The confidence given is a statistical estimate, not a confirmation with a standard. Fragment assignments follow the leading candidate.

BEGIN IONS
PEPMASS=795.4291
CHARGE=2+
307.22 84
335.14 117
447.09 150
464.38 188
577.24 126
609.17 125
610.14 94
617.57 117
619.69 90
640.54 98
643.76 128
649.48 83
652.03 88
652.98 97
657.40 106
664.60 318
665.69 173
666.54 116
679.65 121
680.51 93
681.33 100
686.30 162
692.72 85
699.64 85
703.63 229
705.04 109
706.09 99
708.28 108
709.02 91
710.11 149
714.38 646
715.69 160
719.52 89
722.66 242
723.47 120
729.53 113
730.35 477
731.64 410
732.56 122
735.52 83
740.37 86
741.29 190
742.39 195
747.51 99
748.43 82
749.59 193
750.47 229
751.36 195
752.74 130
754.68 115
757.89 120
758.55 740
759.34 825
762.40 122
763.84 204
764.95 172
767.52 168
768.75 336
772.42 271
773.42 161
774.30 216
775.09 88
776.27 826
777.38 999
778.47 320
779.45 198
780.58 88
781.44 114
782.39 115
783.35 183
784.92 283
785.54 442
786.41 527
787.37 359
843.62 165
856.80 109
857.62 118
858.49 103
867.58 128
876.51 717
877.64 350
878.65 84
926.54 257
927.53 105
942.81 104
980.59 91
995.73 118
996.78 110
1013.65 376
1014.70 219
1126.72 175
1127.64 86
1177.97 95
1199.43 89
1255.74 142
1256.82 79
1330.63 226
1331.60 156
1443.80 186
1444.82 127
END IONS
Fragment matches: 664.60 y5, 876.51 y7, 1013.65 y8, 1126.72 y9, 1255.74 y10, 710.11 y11++, 335.14 b2, 464.38 b3, 577.24 b4, 714.38 b5, 926.54 b7, 1330.63 b10, 1443.80 b11, 447.09 b3-NH3, 307.22 a2, 686.30 a5, 786.41 parent-H2O++, 665.69 y5 iso1, 877.64 y7 iso1, 927.53 b7 iso1, 1014.70 y8 iso1, 1127.64 y9 iso1, 1256.82 y10 iso1, 1331.60 b10 iso1, 1444.82 b11 iso1
Ranking:
1. [Carbamidomethyl]-NYELHPDKYILK (probable)
Monoisotopic mass: 1588.8249 Da | Error: +11.8 ppm | Backbone bonds with an ion: 8 of 11 | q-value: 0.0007 | Order taken from the database: P6-D7, K8-I10

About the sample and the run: The sample analysed here came from Mus musculus. Sample details: run type: fraction series; material: bone marrow-derived macrophage conditioned medium; medium: serum-free medium; time: 24 hours culture; extract: SDS-PAGE gel slices, in-gel trypsin digest. The proteins had been digested by trypsin. Measured on LTQ Orbitrap. Fragment tolerance: 0.5 m/z.